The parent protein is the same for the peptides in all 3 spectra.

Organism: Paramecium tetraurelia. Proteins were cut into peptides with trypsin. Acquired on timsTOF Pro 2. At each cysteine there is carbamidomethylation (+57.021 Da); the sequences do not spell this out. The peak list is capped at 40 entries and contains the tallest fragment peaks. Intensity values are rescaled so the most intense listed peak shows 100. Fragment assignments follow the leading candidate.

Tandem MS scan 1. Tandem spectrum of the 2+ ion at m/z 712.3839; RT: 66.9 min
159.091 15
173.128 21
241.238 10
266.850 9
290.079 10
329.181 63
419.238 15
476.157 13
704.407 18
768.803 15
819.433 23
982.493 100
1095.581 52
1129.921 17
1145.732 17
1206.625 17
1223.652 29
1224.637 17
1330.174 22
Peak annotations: [(419.238, "y3"), (704.407, "y6"), (819.433, "y7"), (982.493, "y8"), (1095.581, "y9"), (329.181, "b3"), (173.128, "a2")]
Sequence: TVQIYDATIPFR (very high)

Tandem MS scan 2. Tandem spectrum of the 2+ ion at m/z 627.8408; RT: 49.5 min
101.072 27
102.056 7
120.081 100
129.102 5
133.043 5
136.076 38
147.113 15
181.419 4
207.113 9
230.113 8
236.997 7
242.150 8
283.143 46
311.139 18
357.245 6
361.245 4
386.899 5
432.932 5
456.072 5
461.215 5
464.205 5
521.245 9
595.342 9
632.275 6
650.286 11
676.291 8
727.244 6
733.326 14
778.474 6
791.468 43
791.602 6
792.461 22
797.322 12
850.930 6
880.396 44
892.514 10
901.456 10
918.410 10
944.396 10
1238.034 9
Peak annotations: [(147.113, "y1"), (361.245, "y3"), (595.342, "y5"), (791.468, "y7"), (892.514, "y8"), (129.102, "y1-H2O"), (207.113, "a2"), (230.113, "internal-QT"), (101.072, "imm(Q)"), (120.081, "imm(F)"), (136.076, "imm(Y)")]
Sequence: FSQTPVAYLTK (very high)

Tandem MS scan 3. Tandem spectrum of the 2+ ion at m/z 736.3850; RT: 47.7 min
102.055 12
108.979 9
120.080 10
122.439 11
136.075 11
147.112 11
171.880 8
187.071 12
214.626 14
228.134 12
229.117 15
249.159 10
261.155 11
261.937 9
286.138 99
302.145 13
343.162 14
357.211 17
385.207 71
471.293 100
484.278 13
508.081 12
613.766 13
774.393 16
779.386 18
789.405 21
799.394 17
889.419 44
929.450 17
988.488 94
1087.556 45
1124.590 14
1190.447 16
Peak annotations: [(147.112, "y1"), (261.155, "y2"), (471.293, "y4"), (774.393, "y7"), (889.419, "y8"), (988.488, "y9"), (1087.556, "y10"), (286.138, "b3"), (385.207, "b4"), (484.278, "b5"), (357.211, "y3-NH3"), (187.071, "internal-GE"), (228.134, "internal-LN"), (229.117, "internal-EV"), (102.055, "imm(E)")]
Sequence: VGEVVVDSTDPLNK (very high)

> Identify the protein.
Uncharacterized protein (GSPATT00025264001, A0EB63).